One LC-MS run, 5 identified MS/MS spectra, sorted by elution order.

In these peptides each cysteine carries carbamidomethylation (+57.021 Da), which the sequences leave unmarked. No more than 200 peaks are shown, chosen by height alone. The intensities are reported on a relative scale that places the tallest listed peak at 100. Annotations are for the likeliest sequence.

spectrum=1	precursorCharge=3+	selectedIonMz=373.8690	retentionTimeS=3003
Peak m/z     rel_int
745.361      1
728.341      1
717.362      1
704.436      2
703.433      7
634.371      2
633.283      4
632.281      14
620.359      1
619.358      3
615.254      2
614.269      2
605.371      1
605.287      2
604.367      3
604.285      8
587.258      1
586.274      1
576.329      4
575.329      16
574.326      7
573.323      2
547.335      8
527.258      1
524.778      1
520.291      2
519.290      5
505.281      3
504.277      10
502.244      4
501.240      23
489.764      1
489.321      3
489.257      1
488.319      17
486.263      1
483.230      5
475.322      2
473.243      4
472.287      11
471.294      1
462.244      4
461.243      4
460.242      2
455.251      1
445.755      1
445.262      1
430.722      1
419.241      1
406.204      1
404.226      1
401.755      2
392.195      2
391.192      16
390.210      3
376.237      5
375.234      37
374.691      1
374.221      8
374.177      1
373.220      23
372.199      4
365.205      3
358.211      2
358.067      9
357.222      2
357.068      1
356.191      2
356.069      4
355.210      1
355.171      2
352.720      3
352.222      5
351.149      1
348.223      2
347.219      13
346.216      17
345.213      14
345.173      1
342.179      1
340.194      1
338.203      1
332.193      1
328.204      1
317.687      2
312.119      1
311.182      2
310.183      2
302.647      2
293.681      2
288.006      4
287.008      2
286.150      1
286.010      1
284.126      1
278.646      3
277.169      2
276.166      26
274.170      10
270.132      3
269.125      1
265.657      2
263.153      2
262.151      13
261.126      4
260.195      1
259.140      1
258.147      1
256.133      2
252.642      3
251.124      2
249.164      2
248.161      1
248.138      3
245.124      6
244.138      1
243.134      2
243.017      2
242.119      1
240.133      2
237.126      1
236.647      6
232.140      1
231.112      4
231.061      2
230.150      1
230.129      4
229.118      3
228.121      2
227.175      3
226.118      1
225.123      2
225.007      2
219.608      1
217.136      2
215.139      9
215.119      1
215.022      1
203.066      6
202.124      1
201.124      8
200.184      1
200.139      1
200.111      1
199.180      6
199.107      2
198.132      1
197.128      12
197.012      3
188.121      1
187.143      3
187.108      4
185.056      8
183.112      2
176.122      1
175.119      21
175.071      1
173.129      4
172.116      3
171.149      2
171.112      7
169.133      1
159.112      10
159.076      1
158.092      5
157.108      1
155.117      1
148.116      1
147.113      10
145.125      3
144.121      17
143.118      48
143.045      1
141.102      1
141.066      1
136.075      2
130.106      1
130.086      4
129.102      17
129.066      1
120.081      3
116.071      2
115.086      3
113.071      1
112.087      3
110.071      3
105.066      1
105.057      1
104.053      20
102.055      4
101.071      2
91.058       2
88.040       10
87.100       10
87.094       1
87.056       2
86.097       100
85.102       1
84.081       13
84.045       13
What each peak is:
m/z 175.119: y1 +R
m/z 262.151: y2 +S
m/z 188.121: y3^2+ +L
m/z 488.319: y4 +L
m/z 619.358: y5 +M
m/z 310.183: y5^2+
m/z 286.150: b2 +ER
m/z 501.240: b4 +SQ
m/z 251.124: b4^2+
m/z 632.281: b5 +M
m/z 745.361: b6 +L
m/z 473.243: b8^2+ +LS
m/z 157.108: y1-H2O
m/z 158.092: y1-NH3
m/z 244.138: y2-H2O
m/z 245.124: y2-NH3
m/z 357.222: y3-H2O
m/z 358.211: y3-NH3
m/z 471.294: y4-NH3
m/z 365.205: y6-H2O^2+
m/z 269.125: b2-NH3
m/z 355.171: b3-H2O
m/z 483.230: b4-H2O
m/z 242.119: b4-H2O^2+
m/z 614.269: b5-H2O
m/z 615.254: b5-NH3
m/z 728.341: b6-NH3
m/z 102.055: a1
m/z 604.285: a5
m/z 372.199: internal RSQ
m/z 84.045: E-H2O immonium
m/z 86.097: L/I immonium
m/z 101.071: Q immonium
m/z 104.053: M immonium
m/z 112.087: R-NH3 immonium
m/z 87.100: L/I immonium isotope
m/z 105.057: M immonium isotope
m/z 176.122: y1 isotope
m/z 263.153: y2 isotope
m/z 489.321: y4 isotope
m/z 502.244: b4 isotope
m/z 605.287: a5 isotope
m/z 620.359: y5 isotope
m/z 633.283: b5 isotope
Best hit: ERSQMLLSR
Conf.: high, 98%
Calculated mass: 1118.5866 Da

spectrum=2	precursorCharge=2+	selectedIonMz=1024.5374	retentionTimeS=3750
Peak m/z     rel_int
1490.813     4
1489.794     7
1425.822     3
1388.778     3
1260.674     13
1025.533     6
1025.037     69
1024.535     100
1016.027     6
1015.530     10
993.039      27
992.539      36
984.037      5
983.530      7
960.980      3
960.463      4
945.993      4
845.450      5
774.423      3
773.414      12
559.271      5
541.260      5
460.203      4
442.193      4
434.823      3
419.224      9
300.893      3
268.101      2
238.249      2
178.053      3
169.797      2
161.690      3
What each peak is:
m/z 419.224: y4
m/z 773.414: y7 +PEK
m/z 1260.674: y12
m/z 1388.778: y13 +K
m/z 1489.794: y14 +T
m/z 460.203: b5
m/z 559.271: b6 +V
m/z 845.450: b9 +TKG
m/z 1015.530: b11 +GI
m/z 442.193: b5-H2O
m/z 541.260: b6-H2O
m/z 992.539: parent-CH4SO^2+
m/z 1024.535: parent^2+
m/z 774.423: y7 isotope
m/z 993.039: parent-CH4SO^2+ isotope
m/z 1025.037: parent^2+ isotope
m/z 1025.533: parent^2+ 2nd isotope
Best hit: SAAETVTKGGIM[+15.9949]LPEKSQGK
Conf.: fairly high, 90%
Calculated mass: 2047.0620 Da

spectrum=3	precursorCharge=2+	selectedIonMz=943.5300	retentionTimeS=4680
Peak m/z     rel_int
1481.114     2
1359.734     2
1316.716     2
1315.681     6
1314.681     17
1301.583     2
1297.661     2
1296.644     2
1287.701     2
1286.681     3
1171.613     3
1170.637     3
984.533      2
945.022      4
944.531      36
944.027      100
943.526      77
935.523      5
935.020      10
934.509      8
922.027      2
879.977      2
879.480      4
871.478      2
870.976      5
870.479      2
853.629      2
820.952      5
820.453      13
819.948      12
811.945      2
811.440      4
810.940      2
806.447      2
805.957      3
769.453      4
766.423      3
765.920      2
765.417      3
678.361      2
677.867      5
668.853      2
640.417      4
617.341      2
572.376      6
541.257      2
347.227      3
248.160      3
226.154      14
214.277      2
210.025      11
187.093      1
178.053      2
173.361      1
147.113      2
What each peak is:
m/z 147.113: y1 +K
m/z 248.160: y2 +T
m/z 347.227: y3 +V
m/z 572.376: y5 +PK
m/z 1359.734: y12
m/z 640.417: b6
m/z 769.453: b7 +E
m/z 984.533: b9 +QS
m/z 1170.637: b10 +W
m/z 1314.681: b12 +GS
m/z 819.948: b15^2+ +PKV
m/z 870.479: b16^2+ +T
m/z 1296.644: b12-H2O
m/z 810.940: b15-H2O^2+
m/z 811.440: b15-NH3^2+
m/z 1286.681: a12
m/z 934.509: parent-H2O^2+
m/z 935.020: parent-NH3^2+
m/z 943.526: parent^2+
m/z 226.154: internal PK
m/z 811.945: b15-NH3^2+ isotope
m/z 820.453: b15^2+ isotope
m/z 820.952: b15^2+ 2nd isotope
m/z 935.523: parent-NH3^2+ isotope
m/z 944.027: parent^2+ isotope
m/z 944.531: parent^2+ 2nd isotope
m/z 1315.681: b12 isotope
Best hit: GRTVIIEQSWGSPKVTK
Conf.: high, 99%
Calculated mass: 1885.0421 Da

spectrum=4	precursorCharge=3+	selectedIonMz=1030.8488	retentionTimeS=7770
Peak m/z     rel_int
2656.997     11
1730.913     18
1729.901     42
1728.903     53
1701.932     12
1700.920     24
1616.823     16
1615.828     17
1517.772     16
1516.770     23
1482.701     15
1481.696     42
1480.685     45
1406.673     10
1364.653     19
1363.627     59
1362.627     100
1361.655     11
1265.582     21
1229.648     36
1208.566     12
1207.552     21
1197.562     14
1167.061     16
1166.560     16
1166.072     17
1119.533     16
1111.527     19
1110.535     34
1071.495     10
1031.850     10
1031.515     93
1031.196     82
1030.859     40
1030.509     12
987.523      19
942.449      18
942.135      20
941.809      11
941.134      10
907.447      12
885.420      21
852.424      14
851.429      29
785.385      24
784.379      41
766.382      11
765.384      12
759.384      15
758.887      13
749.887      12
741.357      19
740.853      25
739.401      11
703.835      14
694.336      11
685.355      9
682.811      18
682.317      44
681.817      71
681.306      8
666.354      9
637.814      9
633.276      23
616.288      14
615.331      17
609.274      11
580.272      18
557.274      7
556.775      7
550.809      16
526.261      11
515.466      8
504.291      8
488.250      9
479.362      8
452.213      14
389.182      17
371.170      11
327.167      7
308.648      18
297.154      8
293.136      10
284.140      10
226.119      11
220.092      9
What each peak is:
m/z 293.136: y2 +HH
m/z 633.276: y5 +PDQ
m/z 1265.582: y10
m/z 1362.627: y11 +P
m/z 681.817: y11^2+
m/z 504.291: b4
m/z 987.523: b9
m/z 550.809: b10^2+ +L
m/z 1229.648: b11 +E
m/z 615.331: b11^2+
m/z 1516.770: b14 +TGE
m/z 758.887: b14^2+
m/z 1615.828: b15 +V
m/z 1728.903: b16 +I
m/z 685.355: b13-H2O^2+
m/z 749.887: b14-H2O^2+
m/z 1700.920: a16
m/z 682.317: y11^2+ isotope
m/z 759.384: b14^2+ isotope
m/z 1363.627: y11 isotope
m/z 1517.772: b14 isotope
m/z 1616.823: b15 isotope
m/z 1701.932: a16 isotope
m/z 1729.901: b16 isotope
m/z 1730.913: b16 2nd isotope
Best hit: SRIFPGDTILETGEVIPPMKEFPDQHH
Conf.: fairly high, 90%
Calculated mass: 3089.5281 Da

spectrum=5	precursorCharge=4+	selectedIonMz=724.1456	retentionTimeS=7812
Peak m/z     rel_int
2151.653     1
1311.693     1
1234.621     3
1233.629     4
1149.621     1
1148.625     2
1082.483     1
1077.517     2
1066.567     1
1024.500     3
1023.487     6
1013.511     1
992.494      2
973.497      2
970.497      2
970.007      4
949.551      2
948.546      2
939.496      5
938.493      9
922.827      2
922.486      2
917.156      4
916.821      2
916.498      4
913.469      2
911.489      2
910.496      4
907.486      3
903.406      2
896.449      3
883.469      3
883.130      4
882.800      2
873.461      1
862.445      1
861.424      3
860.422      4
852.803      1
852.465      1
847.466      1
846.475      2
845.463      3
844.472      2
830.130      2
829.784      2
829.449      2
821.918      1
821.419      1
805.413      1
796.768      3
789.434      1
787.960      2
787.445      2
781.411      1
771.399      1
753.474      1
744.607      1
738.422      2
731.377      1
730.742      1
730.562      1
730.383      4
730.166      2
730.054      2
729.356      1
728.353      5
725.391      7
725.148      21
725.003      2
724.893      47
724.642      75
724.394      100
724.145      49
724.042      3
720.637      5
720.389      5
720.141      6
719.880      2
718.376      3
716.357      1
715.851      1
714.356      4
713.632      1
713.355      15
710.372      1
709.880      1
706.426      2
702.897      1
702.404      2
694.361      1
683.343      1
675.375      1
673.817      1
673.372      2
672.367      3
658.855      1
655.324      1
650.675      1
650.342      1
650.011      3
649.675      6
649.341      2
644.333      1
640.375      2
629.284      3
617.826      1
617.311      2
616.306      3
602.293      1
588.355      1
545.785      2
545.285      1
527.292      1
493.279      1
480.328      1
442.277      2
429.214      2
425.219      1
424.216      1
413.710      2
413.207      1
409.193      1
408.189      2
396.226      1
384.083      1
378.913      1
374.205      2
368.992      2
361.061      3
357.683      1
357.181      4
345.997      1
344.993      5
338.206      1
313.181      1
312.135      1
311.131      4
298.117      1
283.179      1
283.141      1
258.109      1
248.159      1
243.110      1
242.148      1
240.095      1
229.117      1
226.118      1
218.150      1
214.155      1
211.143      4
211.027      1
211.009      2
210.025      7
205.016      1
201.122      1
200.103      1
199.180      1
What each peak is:
m/z 248.159: y2 +TK
m/z 408.189: y3 +C
m/z 710.372: y12^2+
m/z 973.497: y17^2+
m/z 649.341: y17^3+
m/z 730.054: y19^3+ +LE
m/z 805.413: y21^3+ +PE
m/z 480.328: b4
m/z 706.426: b6 +PE
m/z 948.546: b8 +LE
m/z 588.355: b10^2+ +AR
m/z 702.404: b12^2+ +ID
m/z 787.445: b14^2+ +AV
m/z 844.472: b15^2+ +N
m/z 829.449: b22^3+
m/z 882.800: b23^3+ +C
m/z 916.498: b24^3+ +T
m/z 719.880: parent-NH3^4+
m/z 724.145: parent^4+
m/z 409.193: y3 isotope
m/z 724.394: parent^4+ isotope
m/z 724.642: parent^4+ 2nd isotope
m/z 724.893: parent^4+ 3rd isotope
m/z 730.383: y19^3+ isotope
m/z 829.784: b22^3+ isotope
m/z 883.130: b23^3+ isotope
m/z 883.469: b23^3+ 2nd isotope
m/z 949.551: b8 isotope
Best hit: RIPIPELEARIDAVNAETIREVCTK
Conf.: fairly high, 90%
Calculated mass: 2892.5491 Da

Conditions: Species in the dataset: Homo sapiens and Mus musculus. The protein sample was treated with trypsin for digestion. Instrument: Q Exactive.